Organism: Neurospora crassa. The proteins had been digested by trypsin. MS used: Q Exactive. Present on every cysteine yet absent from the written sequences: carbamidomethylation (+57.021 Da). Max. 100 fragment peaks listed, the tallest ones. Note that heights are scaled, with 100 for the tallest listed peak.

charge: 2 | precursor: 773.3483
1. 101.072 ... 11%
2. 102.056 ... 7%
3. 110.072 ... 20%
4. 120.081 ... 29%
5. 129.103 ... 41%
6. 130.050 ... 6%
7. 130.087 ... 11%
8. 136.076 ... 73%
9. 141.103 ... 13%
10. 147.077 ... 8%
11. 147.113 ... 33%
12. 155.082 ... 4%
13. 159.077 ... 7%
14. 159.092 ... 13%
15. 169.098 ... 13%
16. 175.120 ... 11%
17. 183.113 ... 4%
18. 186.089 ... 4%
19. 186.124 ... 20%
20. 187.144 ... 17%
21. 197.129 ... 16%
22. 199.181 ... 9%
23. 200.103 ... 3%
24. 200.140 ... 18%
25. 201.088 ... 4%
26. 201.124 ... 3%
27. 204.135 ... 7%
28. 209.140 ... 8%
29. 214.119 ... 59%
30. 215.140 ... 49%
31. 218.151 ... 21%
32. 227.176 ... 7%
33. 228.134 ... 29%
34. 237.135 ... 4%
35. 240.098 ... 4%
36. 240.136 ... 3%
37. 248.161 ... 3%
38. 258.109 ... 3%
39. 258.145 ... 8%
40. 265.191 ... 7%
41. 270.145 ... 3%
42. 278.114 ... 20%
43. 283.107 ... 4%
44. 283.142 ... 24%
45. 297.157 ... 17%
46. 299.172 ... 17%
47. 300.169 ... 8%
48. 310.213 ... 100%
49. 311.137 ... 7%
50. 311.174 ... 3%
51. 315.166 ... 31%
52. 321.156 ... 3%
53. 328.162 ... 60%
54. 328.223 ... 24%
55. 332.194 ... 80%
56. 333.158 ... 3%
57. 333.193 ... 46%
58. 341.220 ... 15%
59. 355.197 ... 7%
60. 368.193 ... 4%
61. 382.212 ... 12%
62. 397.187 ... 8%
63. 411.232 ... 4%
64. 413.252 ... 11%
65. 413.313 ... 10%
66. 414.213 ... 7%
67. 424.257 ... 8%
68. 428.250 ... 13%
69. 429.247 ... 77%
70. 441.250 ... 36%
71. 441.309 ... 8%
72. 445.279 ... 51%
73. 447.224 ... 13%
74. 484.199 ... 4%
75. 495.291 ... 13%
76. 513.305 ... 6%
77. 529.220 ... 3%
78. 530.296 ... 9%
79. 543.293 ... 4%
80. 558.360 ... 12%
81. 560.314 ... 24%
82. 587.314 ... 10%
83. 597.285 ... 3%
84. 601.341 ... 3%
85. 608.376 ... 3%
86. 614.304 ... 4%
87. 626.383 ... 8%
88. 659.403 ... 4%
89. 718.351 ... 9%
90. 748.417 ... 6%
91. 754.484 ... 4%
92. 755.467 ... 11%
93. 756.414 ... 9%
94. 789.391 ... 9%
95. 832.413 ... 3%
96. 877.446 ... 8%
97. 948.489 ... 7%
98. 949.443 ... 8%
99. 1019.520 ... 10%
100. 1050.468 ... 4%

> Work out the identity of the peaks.
y1+ +K	147.113
y3+ +GQ	332.194
y4+ +P	429.247
y5+ +T	530.296
y6+ +G	587.314
y7+ +M	718.351
y8+ +A	789.391
y10+ +TC	1050.468
b3+ +GGY	278.114
y1-H2O+	129.103
y1-NH3+	130.087
y2-NH3+	258.145
y3-NH3+	315.166
int PGQ	283.142
imm Q	101.072
imm F	120.081
imm Y	136.076

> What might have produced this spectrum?
GGYFATCAMGTPGQK [99%]

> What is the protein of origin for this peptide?
Probable aspartic-type endopeptidase OPSB (NCU02956, Q7SH13), residues 65 to 79.